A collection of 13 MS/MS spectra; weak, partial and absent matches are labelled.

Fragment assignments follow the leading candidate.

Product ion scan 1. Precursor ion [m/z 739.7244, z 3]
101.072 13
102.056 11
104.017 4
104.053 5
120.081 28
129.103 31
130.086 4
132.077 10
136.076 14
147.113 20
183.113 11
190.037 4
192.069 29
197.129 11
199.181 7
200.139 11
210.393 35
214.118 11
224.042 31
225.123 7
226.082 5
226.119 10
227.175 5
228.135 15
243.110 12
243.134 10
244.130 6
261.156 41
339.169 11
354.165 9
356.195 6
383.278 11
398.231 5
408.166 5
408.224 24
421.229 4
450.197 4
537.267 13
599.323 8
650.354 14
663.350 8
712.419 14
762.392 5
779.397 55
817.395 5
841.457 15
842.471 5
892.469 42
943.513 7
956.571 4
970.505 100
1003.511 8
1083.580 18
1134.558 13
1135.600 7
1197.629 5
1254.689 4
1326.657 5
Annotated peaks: y(1) at 147.113, y(2) at 261.156, y(3) at 408.224, y(4) at 537.267, y(5) at 650.354, y(6) at 779.397, y(7) at 892.469, y(9) at 1134.558, b(2) at 227.175, b(3) at 383.278, b(6) at 712.419, b(7) at 841.457, b(7)(2+) at 421.229, b(8) at 970.505, b(9) at 1083.580, b(10) at 1197.629, b(10)(2+) at 599.323, b(11)(2+) at 663.350, y(1)-H2O at 129.103, y(1)-NH3 at 130.086, y(2)-NH3 at 244.130, y(8)-NH3 at 1003.511, a(2) at 199.181, int. LN-CO at 200.139, int. EL-H2O at 225.123, int. LN at 228.135, int. NQ at 243.110, int. EL at 243.134, int. LNQ at 356.195, Q immonium at 101.072, E immonium at 102.056, M immonium at 104.053, F immonium at 120.081
Interpretation: ILRPTMEELNQIELEFNK
Reliability: 0.99
Theoretical neutral mass: 2216.1511 Da | Bonds covered: 14 of 17 | Species: Bacillus subtilis

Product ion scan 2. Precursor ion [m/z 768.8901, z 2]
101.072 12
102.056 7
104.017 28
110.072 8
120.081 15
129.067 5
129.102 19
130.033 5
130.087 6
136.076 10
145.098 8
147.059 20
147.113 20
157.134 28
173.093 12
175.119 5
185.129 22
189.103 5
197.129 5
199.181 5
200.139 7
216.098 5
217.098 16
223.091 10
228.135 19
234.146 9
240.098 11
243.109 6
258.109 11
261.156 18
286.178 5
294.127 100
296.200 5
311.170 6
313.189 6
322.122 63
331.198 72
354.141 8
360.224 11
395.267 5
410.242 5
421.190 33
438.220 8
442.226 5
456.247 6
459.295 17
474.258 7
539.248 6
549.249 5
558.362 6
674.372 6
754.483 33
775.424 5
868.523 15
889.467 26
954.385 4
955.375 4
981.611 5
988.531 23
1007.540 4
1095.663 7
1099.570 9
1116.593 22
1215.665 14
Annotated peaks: y(1) at 147.113, y(2) at 234.146, y(3) at 331.198, y(4) at 474.258, y(6) at 674.372, y(7) at 775.424, y(8) at 889.467, y(9) at 988.531, y(10) at 1116.593, y(11) at 1215.665, b(2) at 322.122, b(3) at 421.190, b(4) at 549.249, y(1)-H2O at 129.102, y(1)-NH3 at 130.087, y(3)-H2O at 313.189, y(4)-H2O at 456.247, y(10)-NH3 at 1099.570, a(1) at 147.059, a(2) at 294.127, int. VQ-CO at 200.139, int. NT at 216.098, int. VQ at 228.135, Q immonium at 101.072, F immonium at 120.081
Interpretation: C[+71.0371]FVQVNTSLE[+14.0157]PSK
Reliability: 0.40

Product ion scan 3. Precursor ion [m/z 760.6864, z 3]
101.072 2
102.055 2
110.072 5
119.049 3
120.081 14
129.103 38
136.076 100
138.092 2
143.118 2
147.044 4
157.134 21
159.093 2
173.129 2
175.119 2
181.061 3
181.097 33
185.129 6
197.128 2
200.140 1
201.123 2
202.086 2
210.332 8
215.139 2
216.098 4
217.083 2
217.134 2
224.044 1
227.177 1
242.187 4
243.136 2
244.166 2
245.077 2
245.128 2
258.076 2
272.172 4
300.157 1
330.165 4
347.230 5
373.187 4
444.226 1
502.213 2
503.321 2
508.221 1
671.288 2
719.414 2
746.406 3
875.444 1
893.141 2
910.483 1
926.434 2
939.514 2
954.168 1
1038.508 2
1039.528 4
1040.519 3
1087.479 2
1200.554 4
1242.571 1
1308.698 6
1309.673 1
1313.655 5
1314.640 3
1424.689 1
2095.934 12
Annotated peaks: y(3) at 347.230, y(5) at 503.321, y(7) at 746.406, y(8) at 875.444, y(9) at 1038.508, y(16)(2+) at 926.434, y(18) at 2095.934, b(2) at 185.129, b(3) at 300.157, b(11) at 1242.571, y(1)-H2O at 129.103, y(2)-H2O at 242.187, y(4)-NH3(2+) at 215.139, a(2) at 157.134, int. SL-CO at 173.129, int. SL at 201.123, int. ES at 217.083, int. DE at 245.077, E immonium at 102.055, F immonium at 120.081, Y immonium at 136.076
Interpretation: AIDESTIDEFVYENEGVSLK + a sodium ion in place of a proton (+21.982 Da) (site open)
Reliability: 0.40

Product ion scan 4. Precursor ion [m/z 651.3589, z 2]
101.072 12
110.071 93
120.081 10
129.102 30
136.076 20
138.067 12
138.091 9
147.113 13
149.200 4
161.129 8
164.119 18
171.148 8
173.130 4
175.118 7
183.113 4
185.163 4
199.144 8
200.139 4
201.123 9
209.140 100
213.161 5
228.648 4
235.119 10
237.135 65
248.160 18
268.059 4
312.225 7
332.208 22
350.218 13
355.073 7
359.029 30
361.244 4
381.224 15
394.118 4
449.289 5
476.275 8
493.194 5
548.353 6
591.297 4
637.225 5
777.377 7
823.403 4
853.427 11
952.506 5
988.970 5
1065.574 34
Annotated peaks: -
Interpretation: unidentified

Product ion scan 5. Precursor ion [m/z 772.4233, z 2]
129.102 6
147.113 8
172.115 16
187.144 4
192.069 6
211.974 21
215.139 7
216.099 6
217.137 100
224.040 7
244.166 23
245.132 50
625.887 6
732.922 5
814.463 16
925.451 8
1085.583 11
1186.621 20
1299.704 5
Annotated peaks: -
Interpretation: none found

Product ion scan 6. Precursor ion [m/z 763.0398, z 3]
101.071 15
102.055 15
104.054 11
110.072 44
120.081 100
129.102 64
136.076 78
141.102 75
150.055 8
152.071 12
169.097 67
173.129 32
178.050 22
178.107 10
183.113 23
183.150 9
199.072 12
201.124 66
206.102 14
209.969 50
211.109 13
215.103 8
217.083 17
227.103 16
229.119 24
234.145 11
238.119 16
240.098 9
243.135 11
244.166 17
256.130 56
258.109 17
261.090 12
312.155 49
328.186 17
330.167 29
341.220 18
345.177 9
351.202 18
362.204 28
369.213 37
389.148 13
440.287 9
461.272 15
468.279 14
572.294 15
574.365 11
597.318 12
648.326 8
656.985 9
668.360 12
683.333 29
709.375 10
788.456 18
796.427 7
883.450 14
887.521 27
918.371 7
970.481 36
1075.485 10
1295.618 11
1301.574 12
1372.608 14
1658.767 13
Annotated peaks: y(4) at 362.204, y(7) at 683.333, y(8) at 796.427, y(9) at 883.450, y(10) at 970.481, b(2) at 217.083, b(3) at 330.167, b(5) at 572.294, y(1)-H2O at 129.102, y(4)-NH3 at 345.177, y(12)-H2O(2+) at 597.318, b(2)-H2O at 199.072, b(3)-H2O at 312.155, int. MEQ at 389.148, Q immonium at 101.071, E immonium at 102.055, M immonium at 104.054, Y immonium at 136.076
Interpretation: DTLIEMEQDLQSSISYAGGTK selected as M+1
Reliability: 0.85
Theoretical neutral mass: 2285.0733 Da | Bonds covered: 8 of 20 | Species: Bacillus subtilis

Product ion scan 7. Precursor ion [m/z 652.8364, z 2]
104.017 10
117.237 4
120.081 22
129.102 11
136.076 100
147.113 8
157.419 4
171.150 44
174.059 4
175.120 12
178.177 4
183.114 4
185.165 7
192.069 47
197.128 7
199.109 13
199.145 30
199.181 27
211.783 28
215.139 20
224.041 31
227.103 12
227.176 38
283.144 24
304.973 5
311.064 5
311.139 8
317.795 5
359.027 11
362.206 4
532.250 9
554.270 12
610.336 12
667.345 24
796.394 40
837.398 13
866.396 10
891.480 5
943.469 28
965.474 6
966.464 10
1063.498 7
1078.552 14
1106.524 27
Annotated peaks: y(1) at 175.120, y(5) at 554.270, y(6) at 667.345, y(7) at 796.394, y(8) at 943.469, y(9) at 1106.524, b(2) at 199.145, b(3) at 362.206, a(2) at 171.150, int. YF-CO at 283.144, int. YF at 311.139, F immonium at 120.081, Y immonium at 136.076
Interpretation: VVYFELN(-17.03)GQPR
Reliability: 0.55
Lower-ranked matches: VVYFELNGQ(-17.03)PR, 0.15
The peaks do not settle the modification site.

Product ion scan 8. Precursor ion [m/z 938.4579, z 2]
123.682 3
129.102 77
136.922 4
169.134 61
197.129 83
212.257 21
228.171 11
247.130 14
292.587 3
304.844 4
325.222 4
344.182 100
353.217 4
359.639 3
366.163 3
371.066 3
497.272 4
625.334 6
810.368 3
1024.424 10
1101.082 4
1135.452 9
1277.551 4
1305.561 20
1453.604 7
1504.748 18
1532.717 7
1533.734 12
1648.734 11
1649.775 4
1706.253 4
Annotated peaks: y(2) at 247.130, y(3) at 344.182, y(9) at 1024.424, y(15) at 1648.734, b(2) at 228.171, b(3) at 325.222, b(14) at 1532.717, y(10)-NH3 at 1135.452, a(14) at 1504.748, int. PVSNV at 497.272, b(14) M+1 at 1533.734
Interpretation: VKPVSNVQPTDDMVPVE + a sodium ion in place of a proton (+21.982 Da) (site open)
Reliability: 0.40

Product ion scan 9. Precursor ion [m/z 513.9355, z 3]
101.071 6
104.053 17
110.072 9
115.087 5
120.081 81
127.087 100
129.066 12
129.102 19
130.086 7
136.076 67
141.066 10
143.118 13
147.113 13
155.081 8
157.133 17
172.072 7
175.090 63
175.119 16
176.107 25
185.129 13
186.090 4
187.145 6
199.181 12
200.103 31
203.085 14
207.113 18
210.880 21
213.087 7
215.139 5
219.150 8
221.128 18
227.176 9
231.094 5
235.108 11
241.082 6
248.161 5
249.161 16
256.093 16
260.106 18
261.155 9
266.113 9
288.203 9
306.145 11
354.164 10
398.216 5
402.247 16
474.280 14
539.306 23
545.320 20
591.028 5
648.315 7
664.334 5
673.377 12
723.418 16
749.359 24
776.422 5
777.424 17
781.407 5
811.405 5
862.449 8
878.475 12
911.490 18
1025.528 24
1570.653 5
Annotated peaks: y(1) at 175.119, y(2) at 288.203, y(4) at 402.247, y(5) at 539.306, y(7) at 723.418, y(9) at 911.490, y(10) at 1025.528, b(2) at 203.085, b(3) at 260.106, a(2) at 175.090, int. GAA at 200.103, M immonium at 104.053, H immonium at 110.072
Interpretation: AMGAALNGMALHGGLR
Reliability: 0.99
Theoretical neutral mass: 1538.7810 Da | Bonds covered: 9 of 15 | Species: Bacillus subtilis

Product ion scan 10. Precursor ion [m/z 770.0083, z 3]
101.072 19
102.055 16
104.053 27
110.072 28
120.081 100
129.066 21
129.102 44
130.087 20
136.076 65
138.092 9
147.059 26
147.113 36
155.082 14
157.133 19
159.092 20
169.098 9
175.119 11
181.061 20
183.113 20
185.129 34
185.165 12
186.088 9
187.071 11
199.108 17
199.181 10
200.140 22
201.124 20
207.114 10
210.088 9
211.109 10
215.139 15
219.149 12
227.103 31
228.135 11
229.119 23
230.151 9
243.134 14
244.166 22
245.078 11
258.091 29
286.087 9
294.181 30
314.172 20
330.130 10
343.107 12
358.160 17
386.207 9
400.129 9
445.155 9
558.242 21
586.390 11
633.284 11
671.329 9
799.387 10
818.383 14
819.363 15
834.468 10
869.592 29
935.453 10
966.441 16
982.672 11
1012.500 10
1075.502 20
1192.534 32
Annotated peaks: y(1) at 147.113, y(2)(2+) at 138.092, y(5) at 633.284, y(6) at 819.363, y(7) at 966.441, y(9) at 1192.534, b(2) at 185.129, b(3) at 314.172, b(6) at 671.329, b(7) at 799.387, y(1)-H2O at 129.102, y(1)-NH3 at 130.087, y(3)-NH3 at 386.207, a(2) at 157.133, int. ELD at 358.160, Q immonium at 101.072, E immonium at 102.055, M immonium at 104.053, F immonium at 120.081, W immonium at 159.092
Interpretation: IAELDEQMADPEFWN(+0.98)DQQK
Reliability: 0.55
Lower-ranked matches: IAELDEQMADPEFWNDQ(+0.98)QK, 0.20; IAELDEQMADPEFWNDQQ(+0.98)K, 0.20
The peaks do not settle the modification site.
Species: Bacillus subtilis

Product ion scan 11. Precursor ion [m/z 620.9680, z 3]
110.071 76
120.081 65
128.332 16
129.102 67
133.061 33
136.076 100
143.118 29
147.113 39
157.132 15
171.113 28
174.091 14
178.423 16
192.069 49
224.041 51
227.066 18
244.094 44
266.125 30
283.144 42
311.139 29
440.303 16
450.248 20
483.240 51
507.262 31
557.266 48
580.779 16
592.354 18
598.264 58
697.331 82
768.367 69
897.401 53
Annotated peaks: y(3) at 483.240, y(4) at 598.264, y(5) at 697.331, y(6) at 768.367, y(7) at 897.401, b(2) at 266.125, b(4) at 450.248, b(5) at 507.262, int. LG-CO at 143.118, int. LG at 171.113, int. DQ at 244.094, H immonium at 110.071, Y immonium at 136.076
Interpretation: HQALGLTDQEAVDMYR(+14.02)
Reliability: 0.65
Lower-ranked matches: HQALGLTDQEAVD(+14.02)MYR, 0.20
The peaks do not settle the modification site.
Species: Bacillus subtilis

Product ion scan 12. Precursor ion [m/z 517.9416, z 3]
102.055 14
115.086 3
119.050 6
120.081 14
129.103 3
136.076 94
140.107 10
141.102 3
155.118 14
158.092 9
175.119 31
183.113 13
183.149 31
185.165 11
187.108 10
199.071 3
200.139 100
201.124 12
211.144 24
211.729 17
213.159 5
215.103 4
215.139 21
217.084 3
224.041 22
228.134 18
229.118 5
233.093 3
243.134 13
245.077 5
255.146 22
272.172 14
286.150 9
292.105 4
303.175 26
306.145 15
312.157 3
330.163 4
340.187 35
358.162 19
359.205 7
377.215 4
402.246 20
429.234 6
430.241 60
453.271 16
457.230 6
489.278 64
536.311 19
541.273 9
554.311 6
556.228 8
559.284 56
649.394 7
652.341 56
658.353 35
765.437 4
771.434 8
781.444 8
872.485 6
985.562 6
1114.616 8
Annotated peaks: y(1) at 175.119, y(3) at 303.175, y(4) at 402.246, y(5) at 489.278, y(6) at 652.341, b(2) at 243.134, b(3) at 358.162, b(4) at 457.230, y(1)-NH3 at 158.092, y(3)-NH3 at 286.150, a(2) at 215.139, a(3) at 330.163, a(4) at 429.234, int. VGA at 228.134, E immonium at 102.055, Y immonium at 136.076
Interpretation: LEDVISEIYSVGAR selected as M+1
Reliability: 0.99
Theoretical neutral mass: 1549.7988 Da | Bonds covered: 8 of 13 | Species: Bacillus subtilis

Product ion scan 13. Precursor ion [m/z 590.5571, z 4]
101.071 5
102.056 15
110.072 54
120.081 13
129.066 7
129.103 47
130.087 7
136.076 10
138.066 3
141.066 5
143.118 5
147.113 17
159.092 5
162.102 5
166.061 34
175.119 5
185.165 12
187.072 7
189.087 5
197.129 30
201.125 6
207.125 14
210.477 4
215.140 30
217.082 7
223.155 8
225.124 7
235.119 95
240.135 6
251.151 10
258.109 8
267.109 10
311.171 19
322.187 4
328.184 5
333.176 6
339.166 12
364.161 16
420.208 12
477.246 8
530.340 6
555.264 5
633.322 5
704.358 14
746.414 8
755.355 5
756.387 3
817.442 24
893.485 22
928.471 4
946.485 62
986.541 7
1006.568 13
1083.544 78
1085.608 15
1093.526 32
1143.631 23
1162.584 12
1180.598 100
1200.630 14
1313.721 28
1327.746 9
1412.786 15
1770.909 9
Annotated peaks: y(1) at 147.113, y(4) at 530.340, y(6) at 746.414, y(7) at 893.485, y(8) at 1006.568, y(9) at 1143.631, y(11) at 1327.746, y(15) at 1770.909, y(1)-H2O at 129.103, y(1)-NH3 at 130.087, b(2)-H2O at 225.124, b(7)-H2O at 755.355, a(1) at 102.056, a(2) at 215.140, int. AIH at 322.187, Q immonium at 101.071, H immonium at 110.072, F immonium at 120.081
Interpretation: ELSEKADEQAIHIFSENLRK selected as M+2
Reliability: 0.90
Theoretical neutral mass: 2356.2023 Da | Bonds covered: 8 of 19 | Species: Bacillus subtilis

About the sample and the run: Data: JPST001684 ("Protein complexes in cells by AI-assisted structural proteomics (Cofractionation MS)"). organism=Bacillus subtilis subsp. subtilis str. 168. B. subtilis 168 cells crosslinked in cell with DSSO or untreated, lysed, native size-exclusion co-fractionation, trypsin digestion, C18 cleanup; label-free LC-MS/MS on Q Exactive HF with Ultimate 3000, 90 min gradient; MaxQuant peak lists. Peptides were produced with trypsin as the protease.